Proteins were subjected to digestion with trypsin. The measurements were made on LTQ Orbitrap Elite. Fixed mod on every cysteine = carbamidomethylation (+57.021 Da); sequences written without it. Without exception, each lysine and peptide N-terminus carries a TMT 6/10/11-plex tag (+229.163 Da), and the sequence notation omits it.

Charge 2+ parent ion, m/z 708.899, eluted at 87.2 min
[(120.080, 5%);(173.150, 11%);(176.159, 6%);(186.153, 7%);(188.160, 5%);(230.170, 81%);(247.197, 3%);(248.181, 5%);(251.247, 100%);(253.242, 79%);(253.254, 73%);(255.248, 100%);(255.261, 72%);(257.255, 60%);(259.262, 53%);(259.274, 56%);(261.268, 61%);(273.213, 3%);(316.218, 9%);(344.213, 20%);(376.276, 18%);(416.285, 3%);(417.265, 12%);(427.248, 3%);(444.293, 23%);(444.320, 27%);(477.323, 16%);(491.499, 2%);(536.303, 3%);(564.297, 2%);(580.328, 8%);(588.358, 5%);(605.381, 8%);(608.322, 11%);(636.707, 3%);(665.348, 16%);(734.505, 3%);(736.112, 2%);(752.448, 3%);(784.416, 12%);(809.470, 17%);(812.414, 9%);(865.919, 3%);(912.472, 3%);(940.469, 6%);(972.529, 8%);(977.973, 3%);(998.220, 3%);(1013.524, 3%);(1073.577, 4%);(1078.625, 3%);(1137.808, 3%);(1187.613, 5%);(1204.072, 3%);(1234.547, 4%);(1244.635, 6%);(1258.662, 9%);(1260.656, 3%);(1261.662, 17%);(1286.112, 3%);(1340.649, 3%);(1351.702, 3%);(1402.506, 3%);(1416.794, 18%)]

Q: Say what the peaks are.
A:
y1+: 376.276
y2+: 477.323
y3+: 605.381
y4+: 752.448
y5+: 809.470
y6+: 972.529
y7+: 1073.577
b1+: 344.213
b3+: 608.322
b4+: 665.348
b5+: 812.414
b6+: 940.469
y3-NH3+: 588.358
b2-H2O+: 427.248
a1+: 316.218
a2+: 417.265
a3+: 580.328
a5+: 784.416
a6+: 912.472
precursor+: 1416.794
immonium F: 120.080
intact tag: 230.170

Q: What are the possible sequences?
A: NTYGFQTK
Posterior probability: 99%

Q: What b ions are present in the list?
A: b1, b3, b4, b5 and b6.

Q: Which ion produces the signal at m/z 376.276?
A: The signal at m/z 376.276 is annotated y1+: the last residue (K), charge 1+.